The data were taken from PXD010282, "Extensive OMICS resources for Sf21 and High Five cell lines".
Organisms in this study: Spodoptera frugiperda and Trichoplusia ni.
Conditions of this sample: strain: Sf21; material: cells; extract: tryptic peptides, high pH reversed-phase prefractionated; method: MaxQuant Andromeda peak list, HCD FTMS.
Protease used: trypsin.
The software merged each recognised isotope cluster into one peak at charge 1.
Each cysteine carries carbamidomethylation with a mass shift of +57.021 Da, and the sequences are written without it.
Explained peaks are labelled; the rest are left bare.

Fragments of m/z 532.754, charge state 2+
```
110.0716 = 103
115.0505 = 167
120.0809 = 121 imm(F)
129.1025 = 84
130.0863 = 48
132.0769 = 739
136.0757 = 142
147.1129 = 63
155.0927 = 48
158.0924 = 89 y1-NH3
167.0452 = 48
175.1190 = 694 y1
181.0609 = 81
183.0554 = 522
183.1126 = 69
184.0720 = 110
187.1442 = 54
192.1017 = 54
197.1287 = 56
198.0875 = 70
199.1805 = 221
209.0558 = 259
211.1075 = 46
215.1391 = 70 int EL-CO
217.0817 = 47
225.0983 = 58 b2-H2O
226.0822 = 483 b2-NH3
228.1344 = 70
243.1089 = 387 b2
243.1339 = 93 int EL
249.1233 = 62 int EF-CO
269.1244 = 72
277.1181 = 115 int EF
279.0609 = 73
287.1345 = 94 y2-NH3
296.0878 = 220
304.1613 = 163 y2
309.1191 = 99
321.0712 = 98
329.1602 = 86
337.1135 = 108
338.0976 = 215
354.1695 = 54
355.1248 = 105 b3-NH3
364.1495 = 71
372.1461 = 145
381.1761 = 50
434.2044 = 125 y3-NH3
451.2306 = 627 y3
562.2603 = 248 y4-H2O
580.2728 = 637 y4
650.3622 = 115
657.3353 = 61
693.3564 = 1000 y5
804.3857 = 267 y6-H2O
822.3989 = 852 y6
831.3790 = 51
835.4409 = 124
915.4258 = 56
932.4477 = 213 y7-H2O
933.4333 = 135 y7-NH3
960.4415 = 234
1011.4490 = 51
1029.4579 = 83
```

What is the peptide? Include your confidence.
NQELEFER
Est. probability: 99%

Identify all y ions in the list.
y1, y2, y3, y4, y5 and y6.

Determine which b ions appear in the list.
b2.